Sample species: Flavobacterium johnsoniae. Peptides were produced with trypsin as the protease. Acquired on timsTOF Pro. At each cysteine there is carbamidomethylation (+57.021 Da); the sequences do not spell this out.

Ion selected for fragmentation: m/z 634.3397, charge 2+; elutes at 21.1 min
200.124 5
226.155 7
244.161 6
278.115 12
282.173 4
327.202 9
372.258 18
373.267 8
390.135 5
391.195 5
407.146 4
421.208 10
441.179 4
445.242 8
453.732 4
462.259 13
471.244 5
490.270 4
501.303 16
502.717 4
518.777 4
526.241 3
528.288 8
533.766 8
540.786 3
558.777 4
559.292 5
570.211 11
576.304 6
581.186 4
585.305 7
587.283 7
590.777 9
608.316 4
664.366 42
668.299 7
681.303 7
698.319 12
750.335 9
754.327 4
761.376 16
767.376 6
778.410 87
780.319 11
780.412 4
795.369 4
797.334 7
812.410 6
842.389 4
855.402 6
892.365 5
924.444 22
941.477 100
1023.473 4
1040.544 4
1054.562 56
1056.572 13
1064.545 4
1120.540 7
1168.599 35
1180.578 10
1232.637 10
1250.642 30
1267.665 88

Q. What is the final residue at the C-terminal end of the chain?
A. K, that is, lysine.

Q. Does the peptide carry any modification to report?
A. No.

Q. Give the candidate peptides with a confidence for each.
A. VNLYNYEKPK, secure

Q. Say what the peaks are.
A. 226.155 y2-H2O | 244.161 y2 | 278.115 YN internal | 327.202 b3 | 372.258 y3 | 391.195 NLY internal | 421.208 YEK internal | 441.179 YNY internal | 471.244 y7++ | 490.270 b4 | 501.303 y4 | 518.777 y8-H2O++ | 587.283 b5-NH3 | 664.366 y5 | 750.335 b6-NH3 | 761.376 y6-NH3 | 767.376 b6 | 778.410 y6 | 924.444 y7-NH3 | 941.477 y7 | 1054.562 y8 | 1168.599 y9 | 1267.665 prec

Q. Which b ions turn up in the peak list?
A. b3, b4 and b6.

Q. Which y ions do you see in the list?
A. y2, y3, y4, y5, y6, y7, y8 and y9.